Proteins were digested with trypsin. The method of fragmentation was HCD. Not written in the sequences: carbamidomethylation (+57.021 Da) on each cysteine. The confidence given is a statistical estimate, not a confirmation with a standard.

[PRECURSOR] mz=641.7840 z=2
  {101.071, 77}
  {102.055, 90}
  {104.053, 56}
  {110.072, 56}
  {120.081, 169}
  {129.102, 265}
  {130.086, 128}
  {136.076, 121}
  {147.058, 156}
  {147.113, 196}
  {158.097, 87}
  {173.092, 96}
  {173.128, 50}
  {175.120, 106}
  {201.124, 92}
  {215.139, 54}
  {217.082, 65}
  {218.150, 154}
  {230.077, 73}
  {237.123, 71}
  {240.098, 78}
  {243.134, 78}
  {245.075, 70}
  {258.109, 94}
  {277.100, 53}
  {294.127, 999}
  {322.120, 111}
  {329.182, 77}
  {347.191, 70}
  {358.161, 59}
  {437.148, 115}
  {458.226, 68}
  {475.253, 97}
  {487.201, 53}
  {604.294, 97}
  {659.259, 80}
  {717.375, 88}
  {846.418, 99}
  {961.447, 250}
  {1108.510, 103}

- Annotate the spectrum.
  - y(1) +K, 147.113
- y(2) +A, 218.150
- y(3) +E, 347.191
- y(4) +Q, 475.253
- y(5) +E, 604.294
- y(6) +L, 717.375
- y(7) +E, 846.418
- y(8) +D, 961.447
- y(9) +F, 1108.510
- b(2) +[+43.0058]-MF, 322.120
- b(3) +D, 437.148
- y(1)-H2O, 129.102
- y(1)-NH3, 130.086
- y(2)-NH3, 201.124
- y(3)-H2O, 329.182
- y(4)-NH3, 458.226
- a(1), 147.058
- a(2), 294.127
- EL-CO internal, 215.139
- DE-CO internal, 217.082
- EQ-H2O internal, 240.098
- EL internal, 243.134
- DE internal, 245.075
- EQ internal, 258.109
- DEL internal, 358.161
- DELE internal, 487.201
- Q immonium, 101.071
- E immonium, 102.055
- M immonium, 104.053
- F immonium, 120.081

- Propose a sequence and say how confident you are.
  [+43.0058]-MFDELEQEAK
Est. probability: 99%

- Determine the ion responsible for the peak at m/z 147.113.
  The ion at m/z 147.113 is y(1), corresponding to the last residue (K), charge 1+.